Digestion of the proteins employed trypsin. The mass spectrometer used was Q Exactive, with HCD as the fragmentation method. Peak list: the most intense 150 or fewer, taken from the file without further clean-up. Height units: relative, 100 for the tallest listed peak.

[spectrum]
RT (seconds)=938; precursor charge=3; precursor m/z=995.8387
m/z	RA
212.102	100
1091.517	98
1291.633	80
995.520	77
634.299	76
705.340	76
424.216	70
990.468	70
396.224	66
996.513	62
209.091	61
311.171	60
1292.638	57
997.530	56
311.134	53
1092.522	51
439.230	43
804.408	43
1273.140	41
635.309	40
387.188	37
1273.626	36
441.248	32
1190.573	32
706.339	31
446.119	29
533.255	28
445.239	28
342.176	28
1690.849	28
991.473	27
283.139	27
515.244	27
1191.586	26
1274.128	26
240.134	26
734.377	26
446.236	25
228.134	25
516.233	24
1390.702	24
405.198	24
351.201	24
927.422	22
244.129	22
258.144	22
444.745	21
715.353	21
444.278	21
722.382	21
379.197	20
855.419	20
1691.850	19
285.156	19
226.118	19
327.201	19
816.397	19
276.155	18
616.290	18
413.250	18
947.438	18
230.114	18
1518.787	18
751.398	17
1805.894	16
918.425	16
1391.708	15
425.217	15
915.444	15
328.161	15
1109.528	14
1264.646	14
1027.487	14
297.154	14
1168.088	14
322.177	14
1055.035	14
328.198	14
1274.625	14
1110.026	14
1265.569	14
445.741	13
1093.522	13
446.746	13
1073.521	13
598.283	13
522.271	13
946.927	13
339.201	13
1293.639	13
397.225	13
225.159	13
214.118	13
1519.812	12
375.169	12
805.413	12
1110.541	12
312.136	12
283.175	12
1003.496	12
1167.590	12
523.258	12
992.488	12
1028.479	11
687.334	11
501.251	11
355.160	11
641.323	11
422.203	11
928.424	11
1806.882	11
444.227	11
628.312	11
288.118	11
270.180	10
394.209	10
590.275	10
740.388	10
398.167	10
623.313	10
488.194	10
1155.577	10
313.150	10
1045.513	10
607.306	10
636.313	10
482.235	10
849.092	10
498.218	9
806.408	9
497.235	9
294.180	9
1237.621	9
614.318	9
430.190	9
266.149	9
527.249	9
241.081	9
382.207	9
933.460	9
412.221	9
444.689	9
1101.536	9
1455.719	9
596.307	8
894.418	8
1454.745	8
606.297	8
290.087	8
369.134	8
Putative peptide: VGLGNPNVQTTVDGDKVTVTGEVATQEEK (prob. 0.99)
Calculated mass: 2984.4938 Da
Precursor mass error: +0.1 ppm
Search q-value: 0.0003
Observed mass: 2984.494 Da
Order not fixed by the main ion series: V1-L3, P6-N7, Q9-T10, T11-V12, G14-D15, E28-K29
Peak annotations:
y2	276.155
y3	405.198
y4	533.255
y5	634.299
y6	705.340
y7	804.408
y8	933.460
y9	990.468
y10	1091.517
y11	1190.573
y12	1291.633
y13	1390.702
y14	1518.787
y16	1690.849
y17	1805.894
y19++	1003.496
y22++	1167.590
y24++	1273.140
b3	270.180
b4	327.201
b5	441.248
b8	751.398
y2-H2O	258.144
y3-H2O	387.188
y4-H2O	515.244
y4-NH3	516.233
y5-H2O	616.290
y6-H2O	687.334
y8-H2O	915.444
y10-H2O	1073.521
y12-H2O	1273.626
y20-NH3++	1045.513
y21-NH3++	1109.528
b5-NH3	424.216
b8-NH3	734.377
a5	413.250
int(NP)	212.102
int(NV)	214.118
int(VQ)	228.134
int(QT)	230.114
int(DK)	244.129
int(LGN)	285.156
int(TGE)	288.118
int(PNV)	311.171
int(NVQ)	342.176
int(LGNP)	382.207
int(ATQE)	430.190
int(PNVQ)	439.230
int(TQEE)	488.194
int(PNVQTT)	641.323
b5-NH3 iso1	425.217
y6 iso1	706.339
y7 iso1	805.413
y9 iso1	991.473
y10 iso1	1092.522
y10 iso2	1093.522
y21-NH3++ iso1	1110.026
y22++ iso1	1168.088
y11 iso1	1191.586
y12-H2O iso1	1274.625
y12 iso1	1292.638
y12 iso2	1293.639
y13 iso1	1391.708
y16 iso1	1691.850
y17 iso1	1806.882